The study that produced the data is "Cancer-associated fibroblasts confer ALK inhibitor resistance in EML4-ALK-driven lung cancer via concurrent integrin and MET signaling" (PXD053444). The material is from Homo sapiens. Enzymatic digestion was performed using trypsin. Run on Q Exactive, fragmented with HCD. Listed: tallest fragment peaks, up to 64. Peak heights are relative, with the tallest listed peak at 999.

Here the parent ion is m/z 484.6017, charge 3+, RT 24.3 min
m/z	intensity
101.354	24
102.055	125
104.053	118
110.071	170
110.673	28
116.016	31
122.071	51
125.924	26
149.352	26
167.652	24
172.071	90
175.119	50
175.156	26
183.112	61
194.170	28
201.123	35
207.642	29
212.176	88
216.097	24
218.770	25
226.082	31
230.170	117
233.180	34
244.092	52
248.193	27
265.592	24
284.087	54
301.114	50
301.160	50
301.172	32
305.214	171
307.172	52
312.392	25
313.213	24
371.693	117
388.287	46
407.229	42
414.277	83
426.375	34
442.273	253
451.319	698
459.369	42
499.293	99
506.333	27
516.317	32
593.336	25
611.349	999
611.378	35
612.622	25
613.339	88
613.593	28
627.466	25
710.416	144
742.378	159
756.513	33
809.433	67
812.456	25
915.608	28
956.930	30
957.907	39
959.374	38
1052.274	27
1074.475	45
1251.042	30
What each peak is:
102.055 → immonium E
110.071 → immonium H
172.071 → int(GN)
216.097 → int(NE-CO)
226.082 → int(NE-H2O)
244.092 → int(NE)
301.114 → int(GNE)
305.214 → tag ion
307.172 → b3++
371.693 → b4++
414.277 → a1
442.273 → b1
451.319 → y1
499.293 → b2
593.336 → y2-H2O
611.349 → y2
613.339 → b3
710.416 → y3
742.378 → b4
Candidate: [TMTpro]-HGNEVC[Carbamidomethyl]K[TMTpro] - 0.99
Modified residues: a TMTpro tag on the N-terminus, carbamidomethylation on C6 and a TMTpro tag on K7 | Elemental formula: C49[13C]14H104N14[15N]4O18S | Theoretical neutral mass: 1450.7848 Da | Precursor mass error: -1.0 ppm | Cleavages seen: 6 of 6 | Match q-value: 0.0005 | Protein: Arf-GAP domain and FG repeat-containing protein 1 (AGFG1, P52594) | Species: Homo sapiens | Observed mass: 1450.783 Da